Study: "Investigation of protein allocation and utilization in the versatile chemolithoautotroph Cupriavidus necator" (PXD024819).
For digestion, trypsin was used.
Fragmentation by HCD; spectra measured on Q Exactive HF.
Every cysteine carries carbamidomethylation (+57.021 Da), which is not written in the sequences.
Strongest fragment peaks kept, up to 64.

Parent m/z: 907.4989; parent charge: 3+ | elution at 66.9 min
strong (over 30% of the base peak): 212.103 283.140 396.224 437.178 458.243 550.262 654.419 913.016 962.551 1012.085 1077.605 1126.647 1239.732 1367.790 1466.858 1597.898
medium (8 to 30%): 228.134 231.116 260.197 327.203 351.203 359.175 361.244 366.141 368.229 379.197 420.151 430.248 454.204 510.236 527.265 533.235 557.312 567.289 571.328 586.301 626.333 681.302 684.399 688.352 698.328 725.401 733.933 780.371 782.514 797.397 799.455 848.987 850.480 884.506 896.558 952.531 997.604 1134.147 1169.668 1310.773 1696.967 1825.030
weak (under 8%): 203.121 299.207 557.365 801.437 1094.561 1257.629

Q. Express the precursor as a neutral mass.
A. Subtract 1.00728 from the m/z and multiply the result by 3: 2719.475 Da.

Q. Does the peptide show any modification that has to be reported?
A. No, none to report.

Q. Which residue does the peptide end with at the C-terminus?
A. Lysine, i.e. K.

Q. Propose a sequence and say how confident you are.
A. GNPNALMVVGAVMVGAIETNKPPVTLK
Conf.: confident, 99%

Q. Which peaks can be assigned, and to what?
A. 203.121 -> int MV-CO, 212.103 -> int NP, 228.134 -> int VGA, 231.116 -> int MV, 260.197 -> y2, 283.140 -> int PNA, 327.203 -> int VVGA, 359.175 -> int GAVM, 361.244 -> y3, 366.141 -> b4-NH3, 396.224 -> int PNAL, 437.178 -> b5-NH3, 454.204 -> b5, 527.265 -> int PNALM, 550.262 -> b6-NH3, 557.365 -> y5, 567.289 -> b6, 626.333 -> int PNALMV, 654.419 -> y6, 681.302 -> b7-NH3, 684.399 -> y13 2+, 698.328 -> b7, 733.933 -> y14 2+, 780.371 -> b8-NH3, 782.514 -> y7, 797.397 -> b8, 799.455 -> y15 2+, 848.987 -> y16 2+, 850.480 -> y25 3+, 884.506 -> y17 2+, 896.558 -> y8, 913.016 -> y18 2+, 962.551 -> y19 2+, 997.604 -> y9, 1012.085 -> y20 2+, 1077.605 -> y21 2+, 1126.647 -> y10, 1134.147 -> y22 2+, 1169.668 -> y23 2+, 1239.732 -> y11, 1310.773 -> y12, 1367.790 -> y13, 1466.858 -> y14, 1597.898 -> y15, 1696.967 -> y16, 1825.030 -> y18